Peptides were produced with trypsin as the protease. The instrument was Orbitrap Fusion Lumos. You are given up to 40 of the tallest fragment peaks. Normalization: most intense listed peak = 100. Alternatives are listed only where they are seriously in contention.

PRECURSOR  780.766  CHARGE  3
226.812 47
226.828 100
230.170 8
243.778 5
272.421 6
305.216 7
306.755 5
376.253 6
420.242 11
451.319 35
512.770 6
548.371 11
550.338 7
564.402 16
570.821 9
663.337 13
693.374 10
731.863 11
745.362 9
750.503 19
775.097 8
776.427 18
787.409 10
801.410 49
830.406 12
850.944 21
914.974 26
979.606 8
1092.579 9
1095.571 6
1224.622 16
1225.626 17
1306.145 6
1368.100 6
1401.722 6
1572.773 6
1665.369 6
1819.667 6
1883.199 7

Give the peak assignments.
* 451.319 = y1
* 750.503 = y4
* 776.427 = b4
* 1225.626 = b8 isotope
* 564.402 = y2
* 1224.622 = b8
* 663.337 = b3
* 830.406 = b12-H2O 2+
* 731.863 = b10 2+
* 420.242 = b1
* 979.606 = y6
* 775.097 = parent-NH3 3+
* 305.216 = whole tag
* 1095.571 = b7
* 1572.773 = b11-H2O

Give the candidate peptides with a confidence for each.
#1 (+304.21)-DGWLFTAEHTQSVLK(+304.21) [secure]

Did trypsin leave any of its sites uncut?
There are none.